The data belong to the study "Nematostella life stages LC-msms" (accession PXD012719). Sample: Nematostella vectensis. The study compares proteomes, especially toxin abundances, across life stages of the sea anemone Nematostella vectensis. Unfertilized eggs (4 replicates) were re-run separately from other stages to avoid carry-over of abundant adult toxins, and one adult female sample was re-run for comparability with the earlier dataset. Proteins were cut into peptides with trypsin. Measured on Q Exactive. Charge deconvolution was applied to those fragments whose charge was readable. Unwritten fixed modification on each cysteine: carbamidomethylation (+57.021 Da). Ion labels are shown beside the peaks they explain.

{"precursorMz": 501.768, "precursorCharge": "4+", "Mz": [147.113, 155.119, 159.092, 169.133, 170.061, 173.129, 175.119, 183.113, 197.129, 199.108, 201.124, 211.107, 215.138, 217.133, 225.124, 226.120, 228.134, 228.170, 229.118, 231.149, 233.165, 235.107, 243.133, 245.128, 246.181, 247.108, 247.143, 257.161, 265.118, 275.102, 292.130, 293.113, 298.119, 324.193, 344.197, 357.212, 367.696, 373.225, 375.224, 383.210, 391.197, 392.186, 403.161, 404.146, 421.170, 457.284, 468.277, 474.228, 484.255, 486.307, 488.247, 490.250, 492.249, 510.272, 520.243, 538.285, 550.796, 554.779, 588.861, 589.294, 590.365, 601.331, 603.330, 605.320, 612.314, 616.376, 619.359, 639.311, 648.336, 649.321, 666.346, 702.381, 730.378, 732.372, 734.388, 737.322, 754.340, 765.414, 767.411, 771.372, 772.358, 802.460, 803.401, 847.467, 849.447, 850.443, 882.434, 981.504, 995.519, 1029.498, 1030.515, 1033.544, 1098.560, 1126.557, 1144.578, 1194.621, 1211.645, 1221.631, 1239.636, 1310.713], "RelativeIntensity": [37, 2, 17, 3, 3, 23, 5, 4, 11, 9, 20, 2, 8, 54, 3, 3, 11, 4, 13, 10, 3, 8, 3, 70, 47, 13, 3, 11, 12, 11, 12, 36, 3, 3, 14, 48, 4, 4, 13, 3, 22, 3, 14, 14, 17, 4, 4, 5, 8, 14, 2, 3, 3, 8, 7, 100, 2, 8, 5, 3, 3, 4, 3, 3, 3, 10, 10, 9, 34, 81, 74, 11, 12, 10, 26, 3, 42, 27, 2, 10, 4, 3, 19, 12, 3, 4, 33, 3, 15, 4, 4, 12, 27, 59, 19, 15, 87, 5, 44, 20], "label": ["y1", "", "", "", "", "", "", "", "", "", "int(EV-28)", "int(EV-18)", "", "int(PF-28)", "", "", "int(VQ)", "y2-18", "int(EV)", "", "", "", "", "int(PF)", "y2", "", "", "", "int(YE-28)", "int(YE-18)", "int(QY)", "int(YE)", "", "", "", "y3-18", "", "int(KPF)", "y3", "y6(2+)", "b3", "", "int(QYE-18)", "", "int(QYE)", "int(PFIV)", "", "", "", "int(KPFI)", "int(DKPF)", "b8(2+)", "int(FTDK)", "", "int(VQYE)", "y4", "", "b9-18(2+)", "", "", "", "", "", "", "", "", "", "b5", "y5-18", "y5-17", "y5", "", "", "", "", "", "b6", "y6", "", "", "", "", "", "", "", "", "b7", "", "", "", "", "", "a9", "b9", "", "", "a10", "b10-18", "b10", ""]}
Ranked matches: {"KFDFTDKPFIVQYEVK": "confident"}
PTMs: none
Calculated mass: 2003.0404 Da
Bonds covered: 12 of 15
Source protein: Calnexin (NEMVEDRAFT_v1g80092, A7RFV3)
Protein's organism: Nematostella vectensis
Order taken from the database: K1-D3, F4-T5